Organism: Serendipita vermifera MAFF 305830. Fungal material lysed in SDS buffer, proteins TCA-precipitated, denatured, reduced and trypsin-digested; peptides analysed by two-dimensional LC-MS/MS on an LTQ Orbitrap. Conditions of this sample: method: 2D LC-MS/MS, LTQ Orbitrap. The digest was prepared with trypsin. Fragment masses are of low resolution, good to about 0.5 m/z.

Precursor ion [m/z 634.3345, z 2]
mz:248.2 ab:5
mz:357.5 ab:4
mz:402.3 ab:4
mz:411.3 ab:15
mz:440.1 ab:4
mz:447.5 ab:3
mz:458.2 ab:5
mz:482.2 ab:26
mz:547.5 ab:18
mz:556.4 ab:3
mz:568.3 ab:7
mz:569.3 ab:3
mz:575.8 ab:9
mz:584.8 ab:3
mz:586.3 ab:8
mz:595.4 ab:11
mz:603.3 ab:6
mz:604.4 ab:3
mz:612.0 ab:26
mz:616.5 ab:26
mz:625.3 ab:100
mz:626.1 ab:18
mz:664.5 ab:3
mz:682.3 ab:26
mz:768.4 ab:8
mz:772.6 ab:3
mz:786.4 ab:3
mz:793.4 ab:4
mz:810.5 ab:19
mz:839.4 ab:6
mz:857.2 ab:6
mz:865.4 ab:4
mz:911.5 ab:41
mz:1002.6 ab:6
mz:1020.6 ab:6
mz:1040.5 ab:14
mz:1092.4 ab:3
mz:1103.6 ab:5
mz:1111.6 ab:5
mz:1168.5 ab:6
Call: VGAETQSIAYTK
Confidence: near certain
Next best: none in contention
Theoretical neutral mass: 1266.6456 Da
Explained intensity: 77%
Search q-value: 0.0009
Precursor neutral mass: 1266.654 Da
Annotated peaks: 248.2 -> y2, 411.3 -> y3, 440.1 -> b5-H2O, 458.2 -> b5, 482.2 -> y4, 547.5 -> y10-H2O++, 556.4 -> y10++, 568.3 -> b6-H2O, 575.8 -> y11-H2O++, 584.8 -> y11++, 586.3 -> b6, 595.4 -> y5, 625.3 -> precursor-H2O++, 664.5 -> y6-H2O, 682.3 -> y6, 768.4 -> b8-H2O, 786.4 -> b8, 793.4 -> y7-NH3, 810.5 -> y7, 839.4 -> b9-H2O, 911.5 -> y8, 1002.6 -> b10-H2O, 1020.6 -> b10, 1040.5 -> y9, 1103.6 -> b11-H2O, 1111.6 -> y10, 1168.5 -> y11